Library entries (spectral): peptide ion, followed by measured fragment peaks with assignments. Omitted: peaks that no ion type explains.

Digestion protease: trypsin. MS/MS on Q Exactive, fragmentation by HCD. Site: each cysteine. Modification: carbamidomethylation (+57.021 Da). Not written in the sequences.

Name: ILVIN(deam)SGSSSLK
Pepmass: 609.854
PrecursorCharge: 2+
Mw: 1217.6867
Mz: [86.097,129.102,130.086,147.113,173.129,183.113,185.165,199.181,201.124,213.160,227.175,229.118,260.197,326.244,347.229,434.261,447.233,578.315,665.346,762.362,763.349,780.373,875.450,893.458,974.515,992.526,1105.611]
h: [1000,95,32,70,14,14,223,776,15,96,966,13,28,184,29,31,18,48,173,21,18,457,26,328,15,266,37]
ion: ["imm L/I","y1-H2O","y1-NH3","y1","internal-SL-CO","internal-SL-H2O","internal-LV-CO","a2","internal-SL","internal-LV","b2","internal-IN(deam)","y2","b3","y3","y4","y9^2+","y6","y7","y8-H2O","y8-NH3","y8","y9-H2O","y9","y10-H2O","y10","y11"]
Estimated probability: 99%

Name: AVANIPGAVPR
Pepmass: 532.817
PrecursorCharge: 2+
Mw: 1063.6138
Mz: [86.097,87.056,143.118,155.081,171.113,175.119,186.087,200.139,226.119,228.134,242.150,255.145,268.166,272.171,285.156,298.679,299.170,325.187,339.166,356.193,469.278,499.298,596.352,709.435,823.478,894.515]
h: [1000,68,381,80,283,56,138,88,56,50,56,36,33,39,73,80,49,32,32,109,43,33,673,37,55,94]
ion: ["imm L/I","imm N","a2","internal-PG","b2","y1","internal-AN","internal-NI-CO","internal-PGA","internal-NI","b3","y2-NH3","internal-IPG","y2","internal-VAN","y6^2+","internal-ANI","internal-NIP","b4-NH3","b4","b5","y5","y6","y7","y8","y9"]
Estimated probability: 99%